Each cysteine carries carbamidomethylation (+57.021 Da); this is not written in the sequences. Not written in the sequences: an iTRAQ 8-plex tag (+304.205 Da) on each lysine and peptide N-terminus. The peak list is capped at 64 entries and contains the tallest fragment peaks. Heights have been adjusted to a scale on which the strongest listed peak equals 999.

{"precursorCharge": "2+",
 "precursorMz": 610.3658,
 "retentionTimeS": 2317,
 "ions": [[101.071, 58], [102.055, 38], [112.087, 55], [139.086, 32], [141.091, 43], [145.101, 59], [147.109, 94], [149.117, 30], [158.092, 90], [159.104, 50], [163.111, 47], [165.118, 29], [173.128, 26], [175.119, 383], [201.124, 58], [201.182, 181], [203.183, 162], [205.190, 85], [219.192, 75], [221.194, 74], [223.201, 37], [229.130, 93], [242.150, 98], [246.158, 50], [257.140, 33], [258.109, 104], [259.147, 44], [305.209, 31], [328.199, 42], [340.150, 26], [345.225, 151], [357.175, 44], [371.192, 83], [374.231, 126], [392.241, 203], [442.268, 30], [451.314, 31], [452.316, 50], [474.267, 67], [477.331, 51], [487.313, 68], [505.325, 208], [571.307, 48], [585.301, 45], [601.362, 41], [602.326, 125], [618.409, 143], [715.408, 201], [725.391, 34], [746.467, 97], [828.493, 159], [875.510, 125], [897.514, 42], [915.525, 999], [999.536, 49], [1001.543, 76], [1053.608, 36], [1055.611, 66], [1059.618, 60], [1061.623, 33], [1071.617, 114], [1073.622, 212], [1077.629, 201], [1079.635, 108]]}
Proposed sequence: SIIQEVAR, probability 99%
Modifications: only the fixed ones
Chemical formula: C46[13C]7H94N15[15N]O16
Calculated mass: 1218.7239 Da
Observed mass: 1218.717 Da
Residues whose order the peaks leave open: none
Fragment annotation: 101.07 imm Q, 102.06 imm E, 112.09 imm R-NH3, 158.09 y1-NH3, 175.12 y1, 229.13 y2-NH3, 246.16 y2, 328.20 y3-NH3, 345.23 y3, 357.18 QEV internal, 371.19 IQE internal, 392.24 b1, 474.27 y4, 477.33 a2, 487.31 b2-H2O, 505.33 b2, 585.30 y5-NH3, 601.36 parent-H2O++, 602.33 y5, 618.41 b3, 715.41 y6, 746.47 b4, 828.49 y7, 875.51 b5

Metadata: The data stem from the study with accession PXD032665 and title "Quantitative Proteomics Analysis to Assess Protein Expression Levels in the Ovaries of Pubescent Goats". Organism: Capra hircus. Conditions of this sample: strain: Anhui white goat; material: ovary; itraq mix: prepubertal and pubertal ovaries. The peptides result from digestion with trypsin. Acquisition instrument: Q Exactive HF.